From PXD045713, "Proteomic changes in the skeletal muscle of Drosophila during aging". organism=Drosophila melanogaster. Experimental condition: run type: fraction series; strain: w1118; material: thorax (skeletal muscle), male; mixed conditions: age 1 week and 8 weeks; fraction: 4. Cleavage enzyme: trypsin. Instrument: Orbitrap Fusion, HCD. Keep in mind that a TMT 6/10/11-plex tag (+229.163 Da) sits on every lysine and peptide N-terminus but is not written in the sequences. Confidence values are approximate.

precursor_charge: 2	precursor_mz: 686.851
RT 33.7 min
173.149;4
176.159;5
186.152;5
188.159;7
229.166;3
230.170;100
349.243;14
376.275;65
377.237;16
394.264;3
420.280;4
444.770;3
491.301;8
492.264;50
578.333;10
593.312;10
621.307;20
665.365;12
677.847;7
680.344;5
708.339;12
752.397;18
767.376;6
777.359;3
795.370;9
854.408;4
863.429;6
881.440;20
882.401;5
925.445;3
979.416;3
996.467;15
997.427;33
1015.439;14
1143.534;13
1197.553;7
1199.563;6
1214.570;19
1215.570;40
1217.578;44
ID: FDESSSDK
Probability: 0.99
PTMs: only the fixed ones
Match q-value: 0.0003
Protein match: PH-sensitive chloride channel 1, isoform N (pHCl-1, M9PI70)
Species: Drosophila melanogaster
Stretches of unproven order: none
Matched peaks: y1 = 376.275, y2 = 491.301, y3 = 578.333, y4 = 665.365, y5 = 752.397, y6 = 881.440, y7 = 996.467, b1 = 377.237, b2 = 492.264, b3 = 621.307, b4 = 708.339, b5 = 795.370, b6 = 882.401, b7 = 997.427, y6-H2O = 863.429, b5-H2O = 777.359, b7-H2O = 979.416, a1 = 349.243, a3 = 593.312, a4 = 680.344, a5 = 767.376, a6 = 854.408, p-H2O^2+ = 677.847, cleaved tag = 230.170